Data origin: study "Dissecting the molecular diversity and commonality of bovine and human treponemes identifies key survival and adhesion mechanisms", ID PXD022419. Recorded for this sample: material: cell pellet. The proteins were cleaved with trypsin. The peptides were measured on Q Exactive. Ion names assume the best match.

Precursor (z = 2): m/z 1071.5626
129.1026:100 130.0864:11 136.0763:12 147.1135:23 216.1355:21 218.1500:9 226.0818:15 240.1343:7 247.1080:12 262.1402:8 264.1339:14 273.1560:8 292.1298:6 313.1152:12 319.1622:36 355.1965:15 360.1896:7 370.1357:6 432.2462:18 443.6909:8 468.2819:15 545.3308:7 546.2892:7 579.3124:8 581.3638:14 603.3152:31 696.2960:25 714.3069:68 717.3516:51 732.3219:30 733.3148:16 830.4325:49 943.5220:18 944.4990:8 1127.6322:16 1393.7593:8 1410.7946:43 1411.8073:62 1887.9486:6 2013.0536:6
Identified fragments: {"147.1135": "y1", "262.1402": "y2", "319.1622": "y3", "432.2462": "y4", "546.2892": "y5", "603.3152": "y6", "717.3516": "y7", "830.4325": "y8", "943.5220": "y9", "1127.6322": "y11", "1410.7946": "y14", "2013.0536": "y20", "732.3219": "b7", "129.1026": "y1-H2O", "130.0864": "y1-NH3", "1393.7593": "y14-NH3", "226.0818": "b2-H2O", "313.1152": "b3-H2O", "370.1357": "b4-H2O", "714.3069": "b7-H2O", "216.1355": "int(SK)", "273.1560": "int(GSK)", "355.1965": "int(KEP)", "360.1896": "int(SGSK)", "468.2819": "int(PSVAL)", "581.3638": "int(PSVALI)", "1411.8073": "y14 M+1"}
Proposed peptide: ENSGSKEPSVALIINGNLGDK
Certainty: confident, 99%
Theoretical neutral mass: 2141.0964 Da; Bond coverage: 12 of 20; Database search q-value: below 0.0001; Source protein: ABC transporter substrate-binding protein PnrA-like domain-containing protein (HMPREF9195_01189, A0AA87NRV4); Position in protein: 24-44; Neutral mass: 2141.111 Da